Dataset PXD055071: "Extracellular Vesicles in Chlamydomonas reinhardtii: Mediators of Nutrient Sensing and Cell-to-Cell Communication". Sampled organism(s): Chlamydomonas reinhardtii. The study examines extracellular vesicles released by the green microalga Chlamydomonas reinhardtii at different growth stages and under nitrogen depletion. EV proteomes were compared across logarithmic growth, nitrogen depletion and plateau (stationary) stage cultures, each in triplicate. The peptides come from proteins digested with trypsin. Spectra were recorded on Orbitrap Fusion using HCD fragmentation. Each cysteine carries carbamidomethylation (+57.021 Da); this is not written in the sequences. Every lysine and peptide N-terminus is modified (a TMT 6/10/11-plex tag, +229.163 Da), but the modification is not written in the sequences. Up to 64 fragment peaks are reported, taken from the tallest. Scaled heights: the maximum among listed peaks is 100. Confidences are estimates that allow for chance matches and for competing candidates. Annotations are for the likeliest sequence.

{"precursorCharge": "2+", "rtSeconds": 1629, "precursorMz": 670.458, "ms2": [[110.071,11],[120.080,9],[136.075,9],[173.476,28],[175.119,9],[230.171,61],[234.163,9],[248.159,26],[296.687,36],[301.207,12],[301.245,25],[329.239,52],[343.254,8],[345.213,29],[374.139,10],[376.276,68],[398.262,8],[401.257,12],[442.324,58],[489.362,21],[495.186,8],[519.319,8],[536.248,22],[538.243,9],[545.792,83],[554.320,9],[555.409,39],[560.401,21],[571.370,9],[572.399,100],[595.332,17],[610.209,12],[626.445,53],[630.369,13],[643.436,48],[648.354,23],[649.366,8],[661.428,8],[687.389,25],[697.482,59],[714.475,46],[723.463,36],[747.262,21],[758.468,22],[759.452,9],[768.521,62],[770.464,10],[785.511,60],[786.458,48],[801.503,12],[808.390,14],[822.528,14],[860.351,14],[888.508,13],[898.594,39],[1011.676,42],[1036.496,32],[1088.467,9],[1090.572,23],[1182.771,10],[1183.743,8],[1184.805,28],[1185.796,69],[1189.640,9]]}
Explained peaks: 376.276: y1 +K | 572.399: y3 +PV | 643.436: y4 +A | 714.475: y5 +A | 785.511: y6 +A | 898.594: y7 +L | 1011.676: y8 +L | 329.239: b1 +V | 442.324: b2 +L | 555.409: b3 +L | 626.445: b4 +A | 697.482: b5 +A | 768.521: b6 +A | 301.245: a1 | 230.171: tag ion
Possible sequences:
1) VLLAAAPVK | high, 99%
Monoisotopic mass: 1338.9005 Da; Precursor neutral mass: 1338.901 Da